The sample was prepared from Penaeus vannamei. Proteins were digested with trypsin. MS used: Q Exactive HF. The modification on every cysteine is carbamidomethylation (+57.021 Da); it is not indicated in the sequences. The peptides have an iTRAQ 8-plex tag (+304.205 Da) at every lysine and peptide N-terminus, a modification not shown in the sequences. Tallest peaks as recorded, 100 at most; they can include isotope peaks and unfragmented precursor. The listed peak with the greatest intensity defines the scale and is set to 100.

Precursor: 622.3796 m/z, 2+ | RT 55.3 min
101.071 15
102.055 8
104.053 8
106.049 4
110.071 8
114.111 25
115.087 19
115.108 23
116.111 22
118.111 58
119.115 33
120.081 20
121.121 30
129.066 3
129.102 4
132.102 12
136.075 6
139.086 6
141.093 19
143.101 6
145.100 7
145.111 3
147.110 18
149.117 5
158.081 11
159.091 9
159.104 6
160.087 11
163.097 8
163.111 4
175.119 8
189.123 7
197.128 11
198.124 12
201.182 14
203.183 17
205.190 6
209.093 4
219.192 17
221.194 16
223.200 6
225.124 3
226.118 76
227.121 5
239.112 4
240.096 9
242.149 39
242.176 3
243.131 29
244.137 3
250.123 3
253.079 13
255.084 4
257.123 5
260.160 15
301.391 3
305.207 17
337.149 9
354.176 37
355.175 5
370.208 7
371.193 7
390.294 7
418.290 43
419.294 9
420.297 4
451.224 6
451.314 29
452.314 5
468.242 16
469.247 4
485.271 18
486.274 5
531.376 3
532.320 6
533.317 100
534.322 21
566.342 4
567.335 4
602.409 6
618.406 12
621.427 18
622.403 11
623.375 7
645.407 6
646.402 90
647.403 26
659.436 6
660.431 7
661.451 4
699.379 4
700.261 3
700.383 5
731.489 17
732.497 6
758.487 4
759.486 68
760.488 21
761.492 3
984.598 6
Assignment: LDLLPQQL - high
Mods: only the fixed ones; Formula: C50[13C]7H98N13[15N]O16; Calculated mass: 1242.7490 Da; Mass error: -3.5 ppm; Intensity explained: 58%; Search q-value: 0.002; Source protein: DUF885 domain-containing protein (C7M84_004121, A0A3R7MBE1)
Explained peaks:
Imm-Q 101.071
reporter ion 114.111
reporter ion 115.108
reporter ion 116.111
reporter ion 118.111
reporter ion 119.115
reporter ion 121.121
y1 132.102
y2-H2O 242.149
y2-NH3 243.131
y2-NH3 iso1 244.137
y2 260.160
int(PQQ) 354.176
y3-H2O 370.208
y3-NH3 371.193
a1 390.294
b1 418.290
b1 iso1 419.294
b1 iso2 420.297
y4-NH3 468.242
y4-NH3 iso1 469.247
y4 485.271
y4 iso1 486.274
b2 533.317
b2 iso1 534.322
a3 618.406
b3 646.402
b3 iso1 647.403
a4 731.489
a4 iso1 732.497
b4 759.486
b4 iso1 760.488
b4 iso2 761.492
b6 984.598